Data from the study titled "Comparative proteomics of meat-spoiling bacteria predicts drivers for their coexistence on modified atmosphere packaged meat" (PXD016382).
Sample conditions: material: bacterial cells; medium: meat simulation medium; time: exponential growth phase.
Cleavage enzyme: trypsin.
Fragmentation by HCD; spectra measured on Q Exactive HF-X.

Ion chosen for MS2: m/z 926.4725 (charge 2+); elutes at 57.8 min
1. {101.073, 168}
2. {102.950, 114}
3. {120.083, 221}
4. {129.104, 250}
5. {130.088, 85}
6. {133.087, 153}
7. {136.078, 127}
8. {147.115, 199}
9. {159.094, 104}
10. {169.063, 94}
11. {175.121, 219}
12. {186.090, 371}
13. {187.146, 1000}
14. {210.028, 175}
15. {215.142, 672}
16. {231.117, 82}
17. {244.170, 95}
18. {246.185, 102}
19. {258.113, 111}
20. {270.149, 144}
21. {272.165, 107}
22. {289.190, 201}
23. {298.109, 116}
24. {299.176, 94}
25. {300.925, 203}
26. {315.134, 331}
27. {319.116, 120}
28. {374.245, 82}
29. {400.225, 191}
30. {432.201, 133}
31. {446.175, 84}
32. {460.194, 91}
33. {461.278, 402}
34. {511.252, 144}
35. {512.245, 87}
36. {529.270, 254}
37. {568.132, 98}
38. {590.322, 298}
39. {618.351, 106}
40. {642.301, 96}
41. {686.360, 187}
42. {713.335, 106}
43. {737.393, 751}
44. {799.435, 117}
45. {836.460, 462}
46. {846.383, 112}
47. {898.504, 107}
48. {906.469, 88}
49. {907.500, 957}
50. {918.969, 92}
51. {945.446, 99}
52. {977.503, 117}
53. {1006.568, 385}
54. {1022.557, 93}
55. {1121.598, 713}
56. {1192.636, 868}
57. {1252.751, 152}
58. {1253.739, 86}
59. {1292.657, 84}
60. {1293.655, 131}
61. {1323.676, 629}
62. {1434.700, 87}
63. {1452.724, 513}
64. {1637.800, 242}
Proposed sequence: TLGQEMADVAVFESQVK, very high
Modified residues: none
Formula: C80H130N20O28S
Theoretical neutral mass: 1850.9084 Da
Precursor mass error: +11.9 ppm
Bond coverage: 15 of 16
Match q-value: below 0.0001
Peak identities:
| m/z | ion |
|---|---|
| 101.07 | immonium Q |
| 120.08 | immonium F |
| 129.10 | y1-H2O |
| 130.09 | y1-NH3 |
| 147.12 | y1 |
| 186.09 | int. GQ |
| 187.15 | a2 |
| 215.14 | b2 |
| 244.17 | a3 |
| 246.19 | y2 |
| 258.11 | int. QE |
| 272.17 | b3 |
| 299.18 | int. LGQ |
| 315.13 | int. GQE |
| 374.25 | y3 |
| 400.23 | b4 |
| 446.18 | int. GQEM |
| 460.19 | int. QEMA |
| 461.28 | y4 |
| 511.25 | b5-H2O |
| 512.25 | b5-NH3 |
| 529.27 | b5 |
| 590.32 | y5 |
| 642.30 | b6-H2O |
| 713.34 | b7-H2O |
| 737.39 | y6 |
| 836.46 | y7 |
| 846.38 | b8 |
| 907.50 | y8 |
| 945.45 | b9 |
| 1006.57 | y9 |
| 1121.60 | y10 |
| 1192.64 | y11 |
| 1323.68 | y12 |
| 1434.70 | y13-H2O |
| 1452.72 | y13 |
| 1637.80 | y15 |